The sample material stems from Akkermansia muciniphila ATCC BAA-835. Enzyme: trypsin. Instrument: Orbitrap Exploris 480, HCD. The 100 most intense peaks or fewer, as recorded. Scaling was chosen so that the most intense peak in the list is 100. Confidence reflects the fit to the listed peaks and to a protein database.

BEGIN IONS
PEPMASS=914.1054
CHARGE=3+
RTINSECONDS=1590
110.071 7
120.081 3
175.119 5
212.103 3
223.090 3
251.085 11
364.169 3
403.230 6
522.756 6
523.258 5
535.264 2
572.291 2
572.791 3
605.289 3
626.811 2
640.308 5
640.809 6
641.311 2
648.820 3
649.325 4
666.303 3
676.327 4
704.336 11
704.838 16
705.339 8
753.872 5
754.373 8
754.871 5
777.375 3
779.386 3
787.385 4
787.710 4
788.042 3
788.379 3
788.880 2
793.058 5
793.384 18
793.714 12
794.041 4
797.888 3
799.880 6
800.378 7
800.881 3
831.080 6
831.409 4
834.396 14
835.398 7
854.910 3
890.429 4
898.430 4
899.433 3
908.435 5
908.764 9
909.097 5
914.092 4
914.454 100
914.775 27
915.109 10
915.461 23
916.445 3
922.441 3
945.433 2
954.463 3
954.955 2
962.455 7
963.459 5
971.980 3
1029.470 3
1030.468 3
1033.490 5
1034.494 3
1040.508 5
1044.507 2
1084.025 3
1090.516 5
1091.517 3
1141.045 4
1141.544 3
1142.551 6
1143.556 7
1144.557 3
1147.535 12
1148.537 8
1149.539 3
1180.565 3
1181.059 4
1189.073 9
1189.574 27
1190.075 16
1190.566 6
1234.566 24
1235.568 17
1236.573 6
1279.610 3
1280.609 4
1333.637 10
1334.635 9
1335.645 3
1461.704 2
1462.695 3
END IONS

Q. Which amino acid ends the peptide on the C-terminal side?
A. R = arginine.

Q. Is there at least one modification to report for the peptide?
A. No, there is none to report.

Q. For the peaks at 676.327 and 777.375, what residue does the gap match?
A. Spacing 101.048 -> threonine (T), residue mass 101.048.

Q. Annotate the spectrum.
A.
ion	m/z
y13	1234.566
y13 iso1	1235.568
b12^2+ iso1	704.838
y8	834.396
y12	1147.535
b12^2+	704.336
b2	251.085
y14	1333.637
y14 iso1	1334.635
y23^2+	1189.073
precursor-NH3^3+ iso1	908.764
y12 iso1	1148.537
b13^2+ iso1	754.373
b12^2+ iso2	705.339
y9	962.455
y16^2+ iso1	800.378
y8 iso1	835.398
imm H	110.071
b10 iso1	1143.556
y3	403.230
b10	1142.551
y16^2+	799.880
y13 iso2	1236.573
b11^2+ iso1	640.809
precursor-NH3^3+ iso2	909.097
b11^2+	640.308
y11	1090.516
b13^2+	753.872
y10	1033.490
b13^2+ iso2	754.871
y1	175.119
y9 iso1	963.459
precursor-NH3^3+	908.435
y6	676.327
b8	898.430
y23-NH3^2+ iso1	1181.059
b11 iso1	1280.609
y7	777.375
y11 iso1	1091.517
a2	223.090
b3	364.169
y5	605.289
b11	1279.610
imm F	120.081
y23-NH3^2+	1180.565
y16^2+ iso2	800.881
b9	1029.470
y15 iso1	1462.695
b8 iso1	899.433
b9 iso1	1030.468
b10 iso2	1144.557
int. PN	212.103
y14 iso2	1335.645
int. PNSHVM	666.303
y10 iso1	1034.494
y12 iso2	1149.539
y15	1461.704
b11^2+ iso2	641.311
y9-NH3	945.433
int. PNSHV	535.264

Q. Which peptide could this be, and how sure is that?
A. FCLPNSHVMIHQVSGGAQGTASDVER - confident, 99%

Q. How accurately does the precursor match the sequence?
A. Error in ppm: +3.2 (calculated m/z 914.1025).